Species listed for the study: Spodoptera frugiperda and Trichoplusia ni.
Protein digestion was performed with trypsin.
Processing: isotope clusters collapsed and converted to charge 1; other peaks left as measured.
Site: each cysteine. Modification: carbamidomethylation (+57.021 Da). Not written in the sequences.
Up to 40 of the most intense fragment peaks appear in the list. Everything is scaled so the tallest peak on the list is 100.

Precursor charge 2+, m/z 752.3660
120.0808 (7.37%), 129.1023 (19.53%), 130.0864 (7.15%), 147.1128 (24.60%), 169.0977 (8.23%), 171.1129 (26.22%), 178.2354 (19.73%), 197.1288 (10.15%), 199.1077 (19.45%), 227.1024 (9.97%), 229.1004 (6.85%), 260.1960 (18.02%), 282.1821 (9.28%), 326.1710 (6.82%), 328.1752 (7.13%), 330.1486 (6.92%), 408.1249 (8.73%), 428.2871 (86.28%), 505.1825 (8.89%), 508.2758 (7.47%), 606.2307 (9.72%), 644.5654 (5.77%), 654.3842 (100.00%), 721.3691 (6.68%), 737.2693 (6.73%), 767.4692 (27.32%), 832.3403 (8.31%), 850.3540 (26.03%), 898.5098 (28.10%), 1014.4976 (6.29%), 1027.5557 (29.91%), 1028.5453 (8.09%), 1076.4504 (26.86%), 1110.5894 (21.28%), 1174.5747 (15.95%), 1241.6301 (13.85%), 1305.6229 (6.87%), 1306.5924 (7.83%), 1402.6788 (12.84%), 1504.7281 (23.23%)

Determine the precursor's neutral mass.
1502.717 Da, i.e. (m/z − 1.00728) × 2.

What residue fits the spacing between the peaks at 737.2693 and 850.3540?
Delta = 113.0847; match: leucine or isoleucine (L/I) (residue mass 113.0841).

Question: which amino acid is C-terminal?
Lysine, K.

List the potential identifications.
#1 TPMM(+15.99)EMLPEPAIK (prob. 99%)

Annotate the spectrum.
y1-H2O (129.1023) | y1-NH3 (130.0864) | y1 (147.1128) | internal PA (169.0977) | a2 (171.1129) | b2 (199.1077) | internal PE (227.1024) | internal PM (229.1004) | y2 (260.1960) | internal PAI (282.1821) | b3 (330.1486) | internal MM(+15.99)E (408.1249) | y4 (428.2871) | internal PMM(+15.99)E (505.1825) | internal PEPAI (508.2758) | b5 (606.2307) | y6 (654.3842) | b6 (737.2693) | y7 (767.4692) | b7-H2O (832.3403) | b7 (850.3540) | y8 (898.5098) | y9 (1027.5557) | b9 (1076.4504) | y10-CH4SO (1110.5894) | y10 (1174.5747) | y11-CH4SO (1241.6301) | y11 (1305.6229) | y12 (1402.6788)